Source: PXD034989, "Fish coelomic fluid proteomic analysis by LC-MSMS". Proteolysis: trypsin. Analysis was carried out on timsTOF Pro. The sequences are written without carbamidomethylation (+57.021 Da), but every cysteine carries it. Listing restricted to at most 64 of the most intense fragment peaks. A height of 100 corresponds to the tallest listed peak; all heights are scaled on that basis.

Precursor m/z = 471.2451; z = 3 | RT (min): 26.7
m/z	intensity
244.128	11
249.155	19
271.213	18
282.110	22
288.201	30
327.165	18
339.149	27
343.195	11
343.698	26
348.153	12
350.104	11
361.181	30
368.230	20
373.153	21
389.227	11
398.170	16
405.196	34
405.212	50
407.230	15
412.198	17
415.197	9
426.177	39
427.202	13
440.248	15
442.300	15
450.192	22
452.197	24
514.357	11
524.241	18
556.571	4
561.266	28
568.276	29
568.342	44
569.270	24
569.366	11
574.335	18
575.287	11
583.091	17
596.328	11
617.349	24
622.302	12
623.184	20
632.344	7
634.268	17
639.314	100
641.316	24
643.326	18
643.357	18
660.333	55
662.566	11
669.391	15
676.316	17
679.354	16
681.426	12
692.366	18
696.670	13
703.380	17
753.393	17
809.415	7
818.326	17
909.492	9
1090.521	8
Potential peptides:
* IM[+15.9949]KDVGLAYTER (confidence 99%)
Elemental formula: C61H102N16O20S | Calculated mass: 1410.7177 Da | Precursor mass error: -3.0 ppm | Bond coverage: 6 of 11 | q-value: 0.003
Marked peaks:
b3 389.23
y3 405.21
y4 568.28
a6 632.34
y5 639.31
y11-NH3 2+ 641.32
b6-NH3 643.33
b6 660.33
y7 809.42